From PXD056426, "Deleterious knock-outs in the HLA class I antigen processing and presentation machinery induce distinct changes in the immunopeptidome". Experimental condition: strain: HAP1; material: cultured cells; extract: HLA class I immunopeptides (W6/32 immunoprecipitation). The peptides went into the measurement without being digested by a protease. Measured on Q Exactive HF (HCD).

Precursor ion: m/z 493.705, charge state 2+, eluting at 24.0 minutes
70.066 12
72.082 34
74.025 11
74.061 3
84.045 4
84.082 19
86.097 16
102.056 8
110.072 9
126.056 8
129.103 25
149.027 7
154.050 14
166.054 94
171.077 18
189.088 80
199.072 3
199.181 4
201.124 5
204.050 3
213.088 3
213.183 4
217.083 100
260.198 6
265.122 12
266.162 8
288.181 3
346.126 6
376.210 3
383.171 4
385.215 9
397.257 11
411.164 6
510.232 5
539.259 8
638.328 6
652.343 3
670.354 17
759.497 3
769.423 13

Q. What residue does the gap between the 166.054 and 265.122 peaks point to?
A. The gap equals 99.068 and corresponds to valine (V), which has a residue mass of 99.068.

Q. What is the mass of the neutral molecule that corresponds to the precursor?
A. 985.395 Da [(m/z − 1.00728) × 2].

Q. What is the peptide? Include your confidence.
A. SEETSTSVM(ox)
Match confidence: high

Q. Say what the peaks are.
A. 72.082 immonium V; 74.061 immonium T; 84.045 immonium E-H2O; 102.056 immonium E; 166.054 y1+; 189.088 a2+; 199.072 b2-H2O+; 201.124 y2-CH4SO+; 217.083 b2+; 265.122 y2+; 346.126 b3+